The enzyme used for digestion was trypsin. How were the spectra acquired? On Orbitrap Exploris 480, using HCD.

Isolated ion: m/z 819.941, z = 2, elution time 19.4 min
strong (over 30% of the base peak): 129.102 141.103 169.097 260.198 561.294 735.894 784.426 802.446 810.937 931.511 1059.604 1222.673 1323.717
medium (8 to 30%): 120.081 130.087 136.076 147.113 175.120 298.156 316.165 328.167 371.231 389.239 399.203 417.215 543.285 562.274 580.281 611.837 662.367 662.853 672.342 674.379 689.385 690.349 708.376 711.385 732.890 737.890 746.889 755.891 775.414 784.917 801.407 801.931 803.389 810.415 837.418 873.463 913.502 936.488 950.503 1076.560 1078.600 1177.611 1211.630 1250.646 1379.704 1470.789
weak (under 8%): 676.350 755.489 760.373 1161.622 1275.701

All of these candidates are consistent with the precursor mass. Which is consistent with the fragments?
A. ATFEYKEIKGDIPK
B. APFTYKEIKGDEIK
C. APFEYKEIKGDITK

Answer: B (APFTYKEIKGDEIK). How many b and y ions match? 3 for A, 26 for B and 9 for C.

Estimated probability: 99%
Annotation: 147.113 -> y1; 260.198 -> y2; 389.239 -> y3; 561.294 -> y5; 689.385 -> y6; 931.511 -> y8; 1059.604 -> y9; 1222.673 -> y10; 611.837 -> y10++; 1323.717 -> y11; 662.367 -> y11++; 1470.789 -> y12; 735.894 -> y12++; 784.426 -> y13++; 169.097 -> b2; 316.165 -> b3; 417.215 -> b4; 580.281 -> b5; 708.376 -> b6; 837.418 -> b7; 950.503 -> b8; 1078.600 -> b9; 1250.646 -> b11; 1379.704 -> b12; 690.349 -> b12++; 746.889 -> b13++; 129.102 -> y1-H2O; 130.087 -> y1-NH3; 371.231 -> y3-H2O; 543.285 -> y5-H2O; 913.502 -> y8-H2O; 775.414 -> y13-H2O++; 298.156 -> b3-H2O; 399.203 -> b4-H2O; 562.274 -> b5-H2O; 737.890 -> b13-H2O++; 141.103 -> a2; 810.937 -> precursor-H2O++; 120.081 -> immonium F; 136.076 -> immonium Y